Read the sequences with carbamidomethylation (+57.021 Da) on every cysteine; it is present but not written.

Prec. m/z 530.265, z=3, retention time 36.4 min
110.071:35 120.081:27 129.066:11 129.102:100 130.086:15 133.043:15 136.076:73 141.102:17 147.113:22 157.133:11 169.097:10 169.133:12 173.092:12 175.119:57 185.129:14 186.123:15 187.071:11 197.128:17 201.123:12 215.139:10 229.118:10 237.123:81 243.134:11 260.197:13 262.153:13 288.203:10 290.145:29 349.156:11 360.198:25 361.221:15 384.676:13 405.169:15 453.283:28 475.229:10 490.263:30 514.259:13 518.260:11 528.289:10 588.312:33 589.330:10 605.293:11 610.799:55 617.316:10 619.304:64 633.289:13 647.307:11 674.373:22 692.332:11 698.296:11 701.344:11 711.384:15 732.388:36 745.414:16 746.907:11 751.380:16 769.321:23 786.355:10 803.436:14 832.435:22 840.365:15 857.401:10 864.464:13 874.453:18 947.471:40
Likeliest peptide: QFSHTNAALEEVSR - 90%
Mods: none; Organism: Homo sapiens; Observed mass: 1587.773 Da; Residues the ladder does not order: Q1-N6
Fragment matches:
110.071 35 immonium H
120.081 27 immonium F
129.066 11 unknown
129.102 100 unknown
130.086 15 unknown
133.043 15 unknown
136.076 73 unknown
141.102 17 unknown
147.113 22 unknown
157.133 11 unknown
169.097 10 unknown
169.133 12 unknown
173.092 12 unknown
175.119 57 y1
185.129 14 unknown
186.123 15 unknown
187.071 11 unknown
197.128 17 unknown
201.123 12 unknown
215.139 10 unknown
229.118 10 unknown
237.123 81 y4-NH3^2+
243.134 11 unknown
260.197 13 unknown
262.153 13 y2
288.203 10 unknown
290.145 29 unknown
349.156 11 b6-H2O^2+
360.198 25 unknown
361.221 15 y3
384.676 13 b7-H2O^2+
405.169 15 unknown
453.283 28 unknown
475.229 10 unknown
490.263 30 y4
514.259 13 unknown
518.260 11 unknown
528.289 10 unknown
588.312 33 unknown
589.330 10 unknown
605.293 11 y11-NH3^2+
610.799 55 unknown
617.316 10 unknown
619.304 64 y5
633.289 13 unknown
647.307 11 unknown
674.373 22 unknown
692.332 11 unknown
698.296 11 b6-NH3
701.344 11 unknown
711.384 15 unknown
732.388 36 y6
745.414 16 unknown
746.907 11 unknown
751.380 16 unknown
769.321 23 b7-NH3
786.355 10 b7
803.436 14 y7
832.435 22 unknown
840.365 15 b8-NH3
857.401 10 b8
864.464 13 unknown
874.453 18 y8
947.471 40 unknown

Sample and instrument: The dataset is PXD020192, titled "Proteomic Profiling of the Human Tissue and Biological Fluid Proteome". The origin of the sample is Homo sapiens. Protein digestion was performed with trypsin. Instrument used: Q Exactive HF. Fragmentation used: HCD.